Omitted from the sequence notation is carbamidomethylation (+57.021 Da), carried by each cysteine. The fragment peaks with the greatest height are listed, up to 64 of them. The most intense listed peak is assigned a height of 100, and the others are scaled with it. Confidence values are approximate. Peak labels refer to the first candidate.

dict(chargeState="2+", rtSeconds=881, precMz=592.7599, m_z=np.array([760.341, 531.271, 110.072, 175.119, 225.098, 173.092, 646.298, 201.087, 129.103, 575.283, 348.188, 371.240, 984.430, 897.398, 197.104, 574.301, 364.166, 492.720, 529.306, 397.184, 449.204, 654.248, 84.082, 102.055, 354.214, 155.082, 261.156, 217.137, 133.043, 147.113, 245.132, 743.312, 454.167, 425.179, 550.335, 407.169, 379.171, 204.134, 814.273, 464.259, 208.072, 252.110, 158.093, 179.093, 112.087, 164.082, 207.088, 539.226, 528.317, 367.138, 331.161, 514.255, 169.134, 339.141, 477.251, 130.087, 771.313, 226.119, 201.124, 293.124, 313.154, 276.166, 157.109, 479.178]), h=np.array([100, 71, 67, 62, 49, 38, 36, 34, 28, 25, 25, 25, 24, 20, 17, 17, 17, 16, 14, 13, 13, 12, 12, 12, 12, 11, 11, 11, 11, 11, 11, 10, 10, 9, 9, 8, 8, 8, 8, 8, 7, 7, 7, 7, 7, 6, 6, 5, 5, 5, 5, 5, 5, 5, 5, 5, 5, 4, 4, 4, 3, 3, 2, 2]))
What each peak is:
y1 175.119
y3 371.240
y4 531.271
y5 646.298
y6 760.341
y7 897.398
y7++ 449.204
y8 984.430
y8++ 492.720
b2 201.087
b4 425.179
b5 539.226
b6 654.248
b7 814.273
y1-H2O 157.109
y1-NH3 158.093
y3-NH3 354.214
y6-NH3 743.312
b4-H2O 407.169
a2 173.092
a4 397.184
internal SH-CO 197.104
internal SH-H2O 207.088
internal SH 225.098
internal HN 252.110
internal SHN 339.141
internal HND 367.138
internal SHND 454.167
immonium E 102.055
immonium H 110.072
immonium R-NH3 112.087
immonium C(cam) 133.043
Candidates: {"AESHNDCPVR": "99%"}
Molecular formula: C46H73N17O18S
Calculated monoisotopic mass: 1183.5040 Da
Matched intensity: 71%
Backbone bonds with an ion: 7 of 9
Protein match: Uridine phosphorylase 1 (UPP1, Q16831)
Protein positions: 11-20
Stretches of unproven order: A1-E2, P8-V9

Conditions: Species of origin: Homo sapiens. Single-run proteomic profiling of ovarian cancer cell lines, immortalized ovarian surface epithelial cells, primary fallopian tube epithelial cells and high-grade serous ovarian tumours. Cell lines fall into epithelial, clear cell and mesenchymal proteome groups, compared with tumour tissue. Sample details: material: cell line; strain: JHOS2. Digest: trypsin. Note that fragmentation was by HCD.